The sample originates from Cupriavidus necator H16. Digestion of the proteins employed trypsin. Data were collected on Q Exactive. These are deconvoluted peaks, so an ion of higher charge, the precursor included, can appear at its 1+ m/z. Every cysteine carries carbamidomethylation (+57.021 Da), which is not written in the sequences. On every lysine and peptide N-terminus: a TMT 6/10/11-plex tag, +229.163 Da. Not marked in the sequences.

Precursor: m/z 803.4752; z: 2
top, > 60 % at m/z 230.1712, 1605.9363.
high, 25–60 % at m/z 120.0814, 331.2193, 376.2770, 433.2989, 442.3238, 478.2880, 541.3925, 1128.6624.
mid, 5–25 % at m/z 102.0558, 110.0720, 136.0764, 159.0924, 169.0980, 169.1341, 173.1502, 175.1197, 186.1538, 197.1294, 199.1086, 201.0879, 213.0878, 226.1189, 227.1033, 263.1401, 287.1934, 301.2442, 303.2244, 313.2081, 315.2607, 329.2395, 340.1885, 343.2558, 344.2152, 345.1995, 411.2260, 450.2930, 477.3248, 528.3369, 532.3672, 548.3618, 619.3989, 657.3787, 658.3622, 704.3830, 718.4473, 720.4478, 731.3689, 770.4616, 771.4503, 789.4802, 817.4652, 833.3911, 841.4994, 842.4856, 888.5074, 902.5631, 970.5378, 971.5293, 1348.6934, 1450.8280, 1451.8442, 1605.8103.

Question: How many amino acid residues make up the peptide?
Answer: It has 10 residues.

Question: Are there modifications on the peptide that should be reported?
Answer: No, there is none to report.

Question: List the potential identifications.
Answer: TFPEIAWVGK
Conf.: 0.99

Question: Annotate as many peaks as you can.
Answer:
y1	376.2770
y2	433.2989
y3	532.3672
y4	718.4473
y5	789.4802
y6	902.5631
y8	1128.6624
b1	331.2193
b2	478.2880
b4	704.3830
b5	817.4652
b6	888.5074
a1	303.2244
a2	450.2930
prec	1605.9363
int(PEI)	340.1885
int(PEIA)	411.2260
imm. E	102.0558
imm. F	120.0814
imm. W	159.0924
intact tag	230.1712

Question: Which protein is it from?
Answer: Dihydrolipoyl dehydrogenase (odhL, P52992), residues 361 to 370.

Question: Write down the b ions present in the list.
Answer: b1, b2, b4, b5 and b6.

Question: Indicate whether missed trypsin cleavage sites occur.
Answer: Zero.